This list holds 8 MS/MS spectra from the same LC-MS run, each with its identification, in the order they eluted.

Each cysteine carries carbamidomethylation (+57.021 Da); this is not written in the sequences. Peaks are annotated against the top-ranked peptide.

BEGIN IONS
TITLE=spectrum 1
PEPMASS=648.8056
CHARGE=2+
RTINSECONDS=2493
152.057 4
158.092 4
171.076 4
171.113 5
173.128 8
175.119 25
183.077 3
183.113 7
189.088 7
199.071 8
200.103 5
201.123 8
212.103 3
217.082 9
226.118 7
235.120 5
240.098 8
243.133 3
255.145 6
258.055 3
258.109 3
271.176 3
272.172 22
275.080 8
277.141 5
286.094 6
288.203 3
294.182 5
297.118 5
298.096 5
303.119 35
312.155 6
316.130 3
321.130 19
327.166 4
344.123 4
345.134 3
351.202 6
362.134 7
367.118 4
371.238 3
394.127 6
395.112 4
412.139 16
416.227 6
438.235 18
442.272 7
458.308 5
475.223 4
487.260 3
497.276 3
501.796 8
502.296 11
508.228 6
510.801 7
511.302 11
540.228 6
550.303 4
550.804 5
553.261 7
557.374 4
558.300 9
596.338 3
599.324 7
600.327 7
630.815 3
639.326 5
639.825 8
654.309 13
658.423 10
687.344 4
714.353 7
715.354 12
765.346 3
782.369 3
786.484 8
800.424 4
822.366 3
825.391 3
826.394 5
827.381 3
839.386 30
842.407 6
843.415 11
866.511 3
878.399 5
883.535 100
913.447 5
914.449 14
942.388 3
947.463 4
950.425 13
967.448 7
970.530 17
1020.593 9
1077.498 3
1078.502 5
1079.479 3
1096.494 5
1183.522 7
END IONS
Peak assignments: y2 +FK 294.182; y3 +G 351.202; y4 +S 438.235; y5 +D 553.261; y6 +T 654.309; y7 +Q 782.369; y8 +G 839.386; y9 +Q 967.448; y10 +E 1096.494; y11 +S 1183.522; b2 +LS 201.123; y7-NH3 765.346; y8-NH3 822.366; y9-NH3 950.425; y9-H2O++ 475.223; b2-H2O 183.113; b3-H2O 312.155; a2 173.128
What it could be:
#1 LSEQGQTDSGFK, 0.99
Mods: none
Formula: C54H85N15O22
Explained intensity: 19%
Backbone bonds with an ion: 10 of 11
Protein match: Replicative DNA helicase (dnaB, Q5LQ41)
Position in protein: 162-173
Residues the ladder does not order: F11-K12

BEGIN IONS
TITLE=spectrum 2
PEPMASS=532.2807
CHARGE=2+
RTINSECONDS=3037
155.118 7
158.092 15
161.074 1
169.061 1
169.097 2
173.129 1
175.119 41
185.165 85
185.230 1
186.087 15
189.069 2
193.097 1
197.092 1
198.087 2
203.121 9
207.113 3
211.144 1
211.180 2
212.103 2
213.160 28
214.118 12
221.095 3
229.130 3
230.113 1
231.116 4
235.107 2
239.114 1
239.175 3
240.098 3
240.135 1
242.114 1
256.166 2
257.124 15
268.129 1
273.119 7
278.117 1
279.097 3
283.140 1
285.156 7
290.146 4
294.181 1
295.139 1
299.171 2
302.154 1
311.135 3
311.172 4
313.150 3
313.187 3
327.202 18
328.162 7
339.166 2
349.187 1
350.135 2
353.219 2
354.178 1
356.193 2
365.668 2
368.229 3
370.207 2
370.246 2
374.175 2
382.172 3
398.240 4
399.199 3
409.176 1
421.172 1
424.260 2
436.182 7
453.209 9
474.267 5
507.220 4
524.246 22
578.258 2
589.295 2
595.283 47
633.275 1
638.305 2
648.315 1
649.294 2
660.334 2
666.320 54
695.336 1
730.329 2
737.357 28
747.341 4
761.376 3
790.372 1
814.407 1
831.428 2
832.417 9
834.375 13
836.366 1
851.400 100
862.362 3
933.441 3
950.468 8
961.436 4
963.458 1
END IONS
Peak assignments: y1 +R 175.119; y2 +D 290.146; y3 +Y 453.209; y4 +A 524.246; y5 +A 595.283; y6 +A 666.320; y7 +A 737.357; y8 +N 851.400; y9 +V 950.468; b2 +LV 213.160; b3 +N 327.202; b4 +A 398.240; y1-NH3 158.092; y2-NH3 273.119; y3-NH3 436.182; y4-NH3 507.220; y5-NH3 578.258; y6-H2O 648.315; y6-NH3 649.294; y8-NH3 834.375; y9-NH3 933.441; a2 185.165; a4 370.246; internal NA 186.087; internal AY-CO 207.113; internal VN 214.118; internal AY 235.107; internal NAA 257.124; internal YD 279.097; internal VNA 285.156; internal NAAA 328.162; internal AYD 350.135; internal VNAA 356.193; internal AAYD 421.172
What it could be:
#1 LVNAAAAYDR, 0.99
Mods: none
Formula: C46H74N14O15
Explained intensity: 80%
Backbone bonds with an ion: 9 of 9
Protein match: Type III pantothenate kinase (coaX, Q5LPT8)
Position in protein: 111-120
Residues the ladder does not order: none

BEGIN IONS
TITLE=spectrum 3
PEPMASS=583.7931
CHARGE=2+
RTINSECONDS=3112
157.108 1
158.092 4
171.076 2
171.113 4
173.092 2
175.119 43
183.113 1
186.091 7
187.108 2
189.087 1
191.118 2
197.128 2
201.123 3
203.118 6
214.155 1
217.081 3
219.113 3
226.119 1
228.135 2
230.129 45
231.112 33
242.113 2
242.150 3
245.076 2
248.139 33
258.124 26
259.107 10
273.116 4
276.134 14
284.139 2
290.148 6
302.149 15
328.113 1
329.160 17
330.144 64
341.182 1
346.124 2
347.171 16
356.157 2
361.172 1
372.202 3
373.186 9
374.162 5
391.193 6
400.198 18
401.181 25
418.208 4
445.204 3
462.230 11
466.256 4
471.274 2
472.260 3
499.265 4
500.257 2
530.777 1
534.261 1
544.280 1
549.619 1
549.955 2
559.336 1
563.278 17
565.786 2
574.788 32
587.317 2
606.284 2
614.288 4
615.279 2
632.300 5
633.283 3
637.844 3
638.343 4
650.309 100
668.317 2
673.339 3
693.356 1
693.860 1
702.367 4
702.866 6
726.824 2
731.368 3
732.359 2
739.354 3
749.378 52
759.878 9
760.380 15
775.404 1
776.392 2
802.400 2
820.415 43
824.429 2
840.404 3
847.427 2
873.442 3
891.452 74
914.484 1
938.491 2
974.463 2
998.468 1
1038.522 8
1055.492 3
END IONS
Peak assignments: y1 +R 175.119; y2 +D 290.148; y3 +T 391.193; y4 +A 462.230; y5 +T 563.278; y6 +S 650.309; y7 +V 749.378; y8 +A 820.415; y9 +A 891.452; y10 +F 1038.522; b2 +QF 276.134; b3 +A 347.171; b4 +A 418.208; b8 776.392; y1-H2O 157.108; y1-NH3 158.092; y2-NH3 273.116; y3-H2O 373.186; y4-NH3 445.204; y6-H2O 632.300; y6-NH3 633.283; y7-H2O 731.368; y8-H2O 802.400; y9-H2O 873.442; b2-H2O 258.124; b2-NH3 259.107; b3-H2O 329.160; b3-NH3 330.144; b4-H2O 400.198; b4-NH3 401.181; b5-H2O 499.265; b10-H2O 974.463; a2 248.139; p-H2O++ 574.788; internal ST-H2O 171.076; internal TA 173.092; internal VS 187.108; internal ST 189.087; internal FA-CO 191.118; internal TD 217.081; internal FA 219.113; internal AAV 242.150; internal STAT 361.172
What it could be:
#1 QFAAVSTATDR, 0.99
Mods: none
Formula: C49H79N15O18
Explained intensity: 74%
Backbone bonds with an ion: 10 of 10
Protein match: Glucose-6-phosphate isomerase (pgi, Q5LRS9)
Position in protein: 224-234
Residues the ladder does not order: none
Looks chimeric with: LGGTTAQYAMR/2 at m/z 584.79, with b2 171.113; b3 228.135; y5 668.317; y6 739.354; y7 840.404; y9 998.468; y10 1055.492

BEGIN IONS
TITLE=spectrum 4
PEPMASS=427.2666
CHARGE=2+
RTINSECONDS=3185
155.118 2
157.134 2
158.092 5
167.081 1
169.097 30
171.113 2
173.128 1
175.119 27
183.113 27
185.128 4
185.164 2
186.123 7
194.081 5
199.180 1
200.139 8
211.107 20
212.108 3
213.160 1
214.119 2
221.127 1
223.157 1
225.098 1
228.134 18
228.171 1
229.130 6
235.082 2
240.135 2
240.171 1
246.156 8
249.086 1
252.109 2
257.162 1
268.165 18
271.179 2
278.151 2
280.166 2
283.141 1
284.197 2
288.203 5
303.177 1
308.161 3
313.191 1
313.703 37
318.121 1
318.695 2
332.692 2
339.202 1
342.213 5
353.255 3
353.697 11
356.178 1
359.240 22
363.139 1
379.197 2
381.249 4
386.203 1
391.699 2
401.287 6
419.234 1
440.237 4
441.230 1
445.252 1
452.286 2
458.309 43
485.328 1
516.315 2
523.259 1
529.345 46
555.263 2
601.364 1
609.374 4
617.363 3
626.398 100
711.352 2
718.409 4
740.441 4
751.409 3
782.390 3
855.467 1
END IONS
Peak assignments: y1 +R 175.119; y2 +A 246.156; y3 +I 359.240; y4 +V 458.309; y5 +A 529.345; y6 +P 626.398; y6++ 313.703; y7 +N 740.441; b2 +LN 228.134; y1-NH3 158.092; y2-NH3 229.130; y3-NH3 342.213; y6-NH3 609.374; b2-NH3 211.107; b3-NH3 308.161; b4-NH3 379.197; a2 200.139; internal IA-CO 157.134; internal PA 169.097; internal AV 171.113; internal IA 185.128; internal VI-CO 185.164; internal VI 213.160; internal PAV 268.165; internal NPA 283.141; internal AVI 284.197; internal PAVI 381.249; internal PAVIA 452.286
What it could be:
#1 LNPAVIAR, 0.99
Mods: none
Formula: C38H68N12O10
Explained intensity: 75%
Backbone bonds with an ion: 7 of 7
Protein match: Periplasmic serine protease, DO/DeqQ family (SPO0514, Q5LW29)
Position in protein: 381-388
Residues the ladder does not order: none
Looks chimeric with: VKQTFQNHTTDLIR/4 at m/z 425.98, with b2 228.171; y2 288.203; y3 401.287; y4 516.315; y5 617.363; y6 718.409; y7 855.467

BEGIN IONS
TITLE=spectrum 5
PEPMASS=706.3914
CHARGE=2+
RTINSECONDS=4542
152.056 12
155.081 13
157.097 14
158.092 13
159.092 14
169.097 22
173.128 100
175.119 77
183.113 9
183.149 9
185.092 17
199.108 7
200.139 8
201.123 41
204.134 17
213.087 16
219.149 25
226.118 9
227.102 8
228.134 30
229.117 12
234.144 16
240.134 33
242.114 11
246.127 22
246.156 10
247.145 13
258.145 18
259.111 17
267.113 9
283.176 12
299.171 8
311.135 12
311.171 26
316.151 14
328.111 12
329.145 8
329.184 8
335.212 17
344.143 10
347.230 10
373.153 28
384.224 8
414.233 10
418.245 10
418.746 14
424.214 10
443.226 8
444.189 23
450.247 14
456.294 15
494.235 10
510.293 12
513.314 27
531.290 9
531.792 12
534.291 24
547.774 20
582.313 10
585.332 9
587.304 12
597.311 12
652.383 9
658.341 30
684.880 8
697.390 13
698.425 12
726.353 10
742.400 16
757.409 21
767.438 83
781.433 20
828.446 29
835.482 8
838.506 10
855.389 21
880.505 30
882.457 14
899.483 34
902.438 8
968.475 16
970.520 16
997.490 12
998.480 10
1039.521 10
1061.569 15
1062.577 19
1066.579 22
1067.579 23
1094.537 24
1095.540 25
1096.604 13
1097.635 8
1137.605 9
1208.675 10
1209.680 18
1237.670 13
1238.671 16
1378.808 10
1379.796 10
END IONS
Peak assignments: y1 +R 175.119; y5 513.314; y6++ +R 335.212; b2 +GV 157.097; b3 +T 258.145; b4 +A 329.184; b8 899.483; b8++ 450.247; b12 1237.670; y1-NH3 158.092; y6-NH3 652.383; y7-NH3 781.433; y8-NH3 880.505; y9-NH3 1066.579; y10-NH3 1137.605; y11-NH3 1238.671; b3-H2O 240.134; b4-H2O 311.171; b8-NH3 882.457; a12 1209.680; p-H2O++ 697.390; internal PGA 226.118; Imm-W 159.092; y9-NH3 isotope 1067.579
What it could be:
#1 GVTAWVERPGALR, 0.99
Mods: none
Formula: C63H102N20O17
Explained intensity: 28%
Backbone bonds with an ion: 6 of 12
Protein match: MOSC domain protein (SPO3104, Q5LNU9)
Position in protein: 163-175
Residues the ladder does not order: G1-V2, W5-E7, P9-L12
Looks chimeric with: SIDPDDGSLYLSK/2 at m/z 705.35, with b2 201.123; y2 234.144; b3 316.151; y3 347.230; y4 510.293; y9 997.490; y10 1094.537

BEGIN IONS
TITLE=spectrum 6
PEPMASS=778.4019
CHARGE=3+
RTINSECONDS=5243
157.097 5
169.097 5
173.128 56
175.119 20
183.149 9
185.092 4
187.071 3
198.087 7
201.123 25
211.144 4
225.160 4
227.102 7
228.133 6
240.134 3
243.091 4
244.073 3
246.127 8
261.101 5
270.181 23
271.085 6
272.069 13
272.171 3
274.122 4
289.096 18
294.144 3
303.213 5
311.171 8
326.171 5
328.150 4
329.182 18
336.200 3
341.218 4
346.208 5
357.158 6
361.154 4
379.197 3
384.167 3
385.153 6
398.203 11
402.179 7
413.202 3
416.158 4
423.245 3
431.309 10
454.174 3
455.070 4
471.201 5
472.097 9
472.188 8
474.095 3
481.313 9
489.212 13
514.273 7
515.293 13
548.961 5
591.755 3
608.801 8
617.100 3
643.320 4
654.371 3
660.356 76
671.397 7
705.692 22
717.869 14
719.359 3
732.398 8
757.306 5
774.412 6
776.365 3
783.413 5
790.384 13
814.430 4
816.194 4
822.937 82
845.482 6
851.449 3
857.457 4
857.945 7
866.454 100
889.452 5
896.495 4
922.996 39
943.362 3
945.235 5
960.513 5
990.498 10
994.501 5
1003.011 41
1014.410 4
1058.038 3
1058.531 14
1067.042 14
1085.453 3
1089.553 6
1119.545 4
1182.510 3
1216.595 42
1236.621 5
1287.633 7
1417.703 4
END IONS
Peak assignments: y1 +R 175.119; y5 515.293; y6 +R 671.397; y6++ 336.200; y12++ 660.356; y13++ +D 717.869; y14++ +I 774.412; y15++ +P 822.937; y16++ +S 866.454; y17++ +I 922.996; y18++ +C 1003.011; y19++ +Q 1067.042; b2 +TV 201.123; b3 +Q 329.182; b4 +C 489.212; y6-NH3 654.371; y7-NH3 783.413; y8-NH3 896.495; y13-NH3 1417.703; y15-NH3++ 814.430; y16-NH3++ 857.945; y18-NH3++ 994.501; y19-H2O++ 1058.038; y19-NH3++ 1058.531; b3-H2O 311.171; b4-H2O 471.201; b4-NH3 472.188; a2 173.128; internal SP-CO 157.097; internal PA 169.097; internal PI-CO 183.149; internal SP 185.092; internal PI 211.144; internal VQ 228.133; internal PAA 240.134; internal CI-CO 246.127; internal QC-CO 261.101; internal CI 274.122; internal QC 289.096; internal PID 326.171; internal CIS 361.154; internal QCI 402.179; internal SPID 413.202
What it could be:
#1 TVQCISPIDGSVYLERPAATR, 0.99
Mods: only the fixed ones
Formula: C100H165N29O33S
Explained intensity: 65%
Backbone bonds with an ion: 11 of 20
Protein match: Aldehyde dehydrogenase, putative (SPO2608, Q5LQ87)
Position in protein: 4-24
Residues the ladder does not order: T1-V2, G10-E15, P17-T20

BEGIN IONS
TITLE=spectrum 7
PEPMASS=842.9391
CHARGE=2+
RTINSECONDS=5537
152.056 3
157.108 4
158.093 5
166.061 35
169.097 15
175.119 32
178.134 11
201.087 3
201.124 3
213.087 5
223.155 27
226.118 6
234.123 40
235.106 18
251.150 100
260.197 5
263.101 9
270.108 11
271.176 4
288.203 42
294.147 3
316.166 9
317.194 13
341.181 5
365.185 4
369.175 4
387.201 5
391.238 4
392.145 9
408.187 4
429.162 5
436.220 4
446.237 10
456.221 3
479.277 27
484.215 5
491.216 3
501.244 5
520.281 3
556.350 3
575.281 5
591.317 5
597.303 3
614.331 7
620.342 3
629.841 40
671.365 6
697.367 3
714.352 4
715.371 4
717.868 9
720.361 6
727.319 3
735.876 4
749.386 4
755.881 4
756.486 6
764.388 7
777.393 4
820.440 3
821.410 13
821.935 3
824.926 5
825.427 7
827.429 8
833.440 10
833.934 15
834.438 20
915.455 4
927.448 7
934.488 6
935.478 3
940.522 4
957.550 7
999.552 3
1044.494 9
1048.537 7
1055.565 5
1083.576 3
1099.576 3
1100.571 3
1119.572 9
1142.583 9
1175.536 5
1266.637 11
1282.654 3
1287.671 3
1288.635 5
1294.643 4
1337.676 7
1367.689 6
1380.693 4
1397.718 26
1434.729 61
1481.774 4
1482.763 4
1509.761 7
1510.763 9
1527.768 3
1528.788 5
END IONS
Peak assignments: y2 +IK 260.197; y3 +M 391.238; y4 +E 520.281; y5 +A 591.317; y6 +E 720.361; y7 +T 821.410; y8 +L 934.488; y9 +N 1048.537; y10 +A 1119.572; y11 +F 1266.637; y12 +A 1337.676; y13 +P 1434.729; y13++ 717.868; b2 +LH 251.150; b12 1294.643; y14-H2O++ 777.393; a2 223.155; p-H2O++ 833.934; internal PAF 316.166; internal PAFA 387.201; internal PAFAN 501.244; internal PAFANL 614.331; p-H2O++ isotope 834.438
What it could be:
#1 LHPAFANLTEAEMIK, 0.99
Mods: none
Formula: C76H121N19O22S
Explained intensity: 35%
Backbone bonds with an ion: 12 of 14
Protein match: TRAP transporter solute receptor, TAXI family (SPO2187, Q5LRE3)
Position in protein: 297-311
Residues the ladder does not order: L1-H2, I14-K15
Looks chimeric with: GVGPDVSDILREEAAR/2 at m/z 842.43, with y1 175.119; y3 317.194; y4 446.237; y5 575.281; y8 957.550; b13 1367.689; b15 1509.761; y14 1527.768

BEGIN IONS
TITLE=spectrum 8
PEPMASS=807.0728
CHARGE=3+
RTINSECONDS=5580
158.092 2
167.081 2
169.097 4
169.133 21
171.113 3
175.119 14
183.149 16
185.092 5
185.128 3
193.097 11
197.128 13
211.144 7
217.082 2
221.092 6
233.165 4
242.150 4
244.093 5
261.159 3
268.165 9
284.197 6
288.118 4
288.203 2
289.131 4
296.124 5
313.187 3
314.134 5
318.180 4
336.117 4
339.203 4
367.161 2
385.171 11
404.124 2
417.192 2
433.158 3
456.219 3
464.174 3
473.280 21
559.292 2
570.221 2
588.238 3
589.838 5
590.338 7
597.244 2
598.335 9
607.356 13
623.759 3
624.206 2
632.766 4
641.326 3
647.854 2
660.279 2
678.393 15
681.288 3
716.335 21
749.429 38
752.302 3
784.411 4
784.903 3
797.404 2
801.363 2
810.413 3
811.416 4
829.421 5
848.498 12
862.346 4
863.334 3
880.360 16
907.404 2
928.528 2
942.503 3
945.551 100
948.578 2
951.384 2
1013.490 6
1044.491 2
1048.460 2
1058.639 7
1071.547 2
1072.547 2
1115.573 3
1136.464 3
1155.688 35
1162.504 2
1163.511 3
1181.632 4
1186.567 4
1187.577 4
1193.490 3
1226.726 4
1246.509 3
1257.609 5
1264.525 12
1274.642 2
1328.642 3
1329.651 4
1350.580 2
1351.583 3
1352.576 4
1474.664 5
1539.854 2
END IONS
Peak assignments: y1 +R 175.119; y5 607.356; y6 +A 678.393; y7 +A 749.429; y8 +V 848.498; y9 +P 945.551; y9++ 473.280; y10 +L 1058.639; y11 +P 1155.688; y12 +A 1226.726; y15 +PSE 1539.854; b2 +GY 221.092; b3 +D 336.117; b4 +Q 464.174; b5 +C 624.206; b6 +K 752.302; b7 +Q 880.360; b10 +PSE 1193.490; b10++ 597.244; b11 +A 1264.525; b11++ 632.766; b12++ +P 681.288; b13 +L 1474.664; y1-NH3 158.092; y9-NH3 928.528; b7-H2O 862.346; b7-NH3 863.334; b10-H2O++ 588.238; b11-H2O 1246.509; b11-H2O++ 623.759; a2 193.097; internal PS-H2O 167.081; internal AP 169.097; internal PV-CO 169.133; internal VA 171.113; internal PL-CO 183.149; internal PS 185.092; internal PV 197.128; internal PL 211.144; internal SE 217.082; internal VAA 242.150; internal DQ 244.093; internal PVA 268.165; internal SEA 288.118; internal CK 289.131; internal PSE-H2O 296.124; internal PSE 314.134; internal PVAA 339.203; internal PSEA 385.171; internal DQC 404.124; internal QCK 417.192
What it could be:
#1 GYDQCKQPSEAPLPVAAGYLVR, 0.99
Mods: only the fixed ones
Formula: C107H167N29O33S
Explained intensity: 73%
Backbone bonds with an ion: 15 of 21
Protein match: Cobaltochelatase subunit CobT (SPO2855, Q5LPJ3)
Position in protein: 130-151
Residues the ladder does not order: G1-Y2, P8-E10, G18-V21
Looks chimeric with: TSEDVLRPDLFYR/2 at m/z 805.91, with b4 433.158; y4 598.335; y6 810.413; b9 1013.490

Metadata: Species in the dataset: Alteromonas macleodii and Ruegeria pomeroyi DSS-3. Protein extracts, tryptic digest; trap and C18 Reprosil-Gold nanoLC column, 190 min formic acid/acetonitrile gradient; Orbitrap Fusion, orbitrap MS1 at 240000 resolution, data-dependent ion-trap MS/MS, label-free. Sample details: strain: DSS-3; material: cells; medium: glucose + acetate. Protease for the digest: trypsin. Run on Orbitrap Fusion.